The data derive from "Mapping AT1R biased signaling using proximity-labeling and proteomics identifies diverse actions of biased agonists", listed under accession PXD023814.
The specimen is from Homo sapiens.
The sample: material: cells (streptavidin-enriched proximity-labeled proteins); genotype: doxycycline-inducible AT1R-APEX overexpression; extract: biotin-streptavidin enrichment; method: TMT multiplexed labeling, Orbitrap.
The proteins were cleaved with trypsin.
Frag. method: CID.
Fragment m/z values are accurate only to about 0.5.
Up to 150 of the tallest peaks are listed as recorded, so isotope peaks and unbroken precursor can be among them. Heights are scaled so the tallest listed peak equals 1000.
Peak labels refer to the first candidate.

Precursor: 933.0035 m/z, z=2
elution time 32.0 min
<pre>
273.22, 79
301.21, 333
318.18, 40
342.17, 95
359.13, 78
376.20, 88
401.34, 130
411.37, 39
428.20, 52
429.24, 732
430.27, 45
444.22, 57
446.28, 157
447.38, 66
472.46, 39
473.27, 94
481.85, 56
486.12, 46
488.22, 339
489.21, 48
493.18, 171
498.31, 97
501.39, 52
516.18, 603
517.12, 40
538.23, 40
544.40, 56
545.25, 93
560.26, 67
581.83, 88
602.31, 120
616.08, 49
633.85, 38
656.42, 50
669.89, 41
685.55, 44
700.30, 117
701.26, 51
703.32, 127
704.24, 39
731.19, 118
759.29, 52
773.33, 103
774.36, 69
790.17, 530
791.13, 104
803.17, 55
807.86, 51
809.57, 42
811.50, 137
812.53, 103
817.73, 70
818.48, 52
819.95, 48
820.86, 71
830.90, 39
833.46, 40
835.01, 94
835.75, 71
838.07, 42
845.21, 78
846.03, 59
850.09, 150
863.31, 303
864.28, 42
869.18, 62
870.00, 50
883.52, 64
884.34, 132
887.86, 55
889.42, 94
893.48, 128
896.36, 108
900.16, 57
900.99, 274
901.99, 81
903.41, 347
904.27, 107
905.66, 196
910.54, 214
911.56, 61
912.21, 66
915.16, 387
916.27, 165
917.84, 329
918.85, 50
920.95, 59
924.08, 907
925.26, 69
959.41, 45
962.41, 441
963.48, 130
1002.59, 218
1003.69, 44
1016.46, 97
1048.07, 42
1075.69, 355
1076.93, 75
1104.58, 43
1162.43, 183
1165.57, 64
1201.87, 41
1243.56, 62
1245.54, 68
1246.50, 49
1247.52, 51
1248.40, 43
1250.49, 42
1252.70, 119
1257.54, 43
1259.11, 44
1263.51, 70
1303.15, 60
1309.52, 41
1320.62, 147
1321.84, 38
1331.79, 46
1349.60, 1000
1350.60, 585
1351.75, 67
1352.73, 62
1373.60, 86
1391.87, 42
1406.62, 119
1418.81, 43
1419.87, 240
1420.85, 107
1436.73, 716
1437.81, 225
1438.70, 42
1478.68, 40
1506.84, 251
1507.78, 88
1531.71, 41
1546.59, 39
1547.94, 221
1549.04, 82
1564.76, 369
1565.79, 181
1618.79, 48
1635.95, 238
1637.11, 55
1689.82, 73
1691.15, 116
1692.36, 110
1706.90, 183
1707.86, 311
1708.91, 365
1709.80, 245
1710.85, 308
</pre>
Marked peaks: 273.22 -> a1, 301.21 -> b1, 342.17 -> y3-NH3, 359.13 -> y3, 401.34 -> a2, 411.37 -> b2-H2O, 428.20 -> y4-H2O, 429.24 -> b2, 430.27 -> b2 iso1, 446.28 -> y4, 447.38 -> y4 iso1, 488.22 -> a3, 498.31 -> b3-H2O, 516.18 -> b3, 517.12 -> b3 iso1, 545.25 -> y5, 602.31 -> y6, 700.30 -> b5, 701.26 -> b5 iso1, 703.32 -> y7, 704.24 -> y7 iso1, 773.33 -> y8-NH3, 790.17 -> y8, 791.13 -> y8 iso1, 863.31 -> b6, 864.28 -> b6 iso1, 903.41 -> y9, 904.27 -> y9 iso1, 924.08 -> p-H2O 2+, 962.41 -> b7, 963.48 -> b7 iso1, 1002.59 -> y10, 1003.69 -> y10 iso1, 1075.69 -> b8, 1162.43 -> b9, 1165.57 -> y11, 1252.70 -> y12, 1263.51 -> b10, 1320.62 -> b11, 1331.79 -> y13-H2O, 1349.60 -> y13, 1350.60 -> y13 iso1, 1418.81 -> y14-H2O, 1419.87 -> b12, 1420.85 -> b12 iso1, 1436.73 -> y14, 1437.81 -> y14 iso1, 1506.84 -> b13, 1507.78 -> b13 iso1, 1564.76 -> y15, 1565.79 -> y15 iso1
Peptide call: (+229.16)-AQSPSYVISTGVSPSR (very strong)
Mods: a TMT 6/10/11-plex tag on the N-terminus; Mass error: +1.7 ppm; Matched intensity: 56%; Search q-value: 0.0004; Precursor neutral mass: 1863.992 Da; Residues whose order the peaks leave open: P14-R16